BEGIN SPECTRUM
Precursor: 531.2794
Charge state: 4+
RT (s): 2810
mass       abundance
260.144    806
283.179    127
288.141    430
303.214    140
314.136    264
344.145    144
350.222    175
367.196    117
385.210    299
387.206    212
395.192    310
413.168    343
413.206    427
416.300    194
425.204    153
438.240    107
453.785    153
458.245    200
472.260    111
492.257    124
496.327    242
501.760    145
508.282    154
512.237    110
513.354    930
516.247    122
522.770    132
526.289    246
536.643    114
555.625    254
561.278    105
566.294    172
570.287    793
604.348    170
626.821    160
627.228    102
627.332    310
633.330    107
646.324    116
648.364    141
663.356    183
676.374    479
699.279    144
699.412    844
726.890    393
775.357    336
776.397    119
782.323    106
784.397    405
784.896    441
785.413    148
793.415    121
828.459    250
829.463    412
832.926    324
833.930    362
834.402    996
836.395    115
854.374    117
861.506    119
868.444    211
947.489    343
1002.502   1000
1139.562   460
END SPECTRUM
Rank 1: C(+71.04)IVAPDTVIHC(+71.04)EGEPIKR - secure, 99%
Mods: propionamide on C1 and propionamide on C11
Molecular formula: C91H152N26O28S2
Theoretical neutral mass: 2121.0711 Da
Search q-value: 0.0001
Protein: Transitional endoplasmic reticulum ATPase (VCP, P55072)
Peptide ends: one end was not made by the enzyme
Annotated peaks:
1002.50: y8
513.35: y4
699.41: y6
260.14: a2
570.29: y9++
676.37: y11++
1139.56: y9
784.90: y13++ 13C
288.14: b2
413.21: internal PDTV
784.40: y13++
726.89: y12++
413.17: internal EGEP
832.93: y14++
314.14: internal PDT
555.63: y14+++
828.46: y7
526.29: internal PDTVI
496.33: y4-NH3
387.21: b3
868.44: y15++
458.25: b4
416.30: y3
350.22: internal VIH
626.82: y10++
501.76: y8++
303.21: y2
561.28: y9-H2O++

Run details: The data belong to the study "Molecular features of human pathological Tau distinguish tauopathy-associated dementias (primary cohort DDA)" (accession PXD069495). Sample source (organism): Homo sapiens. For digestion, trypsin was used. Spectra from timsTOF Pro.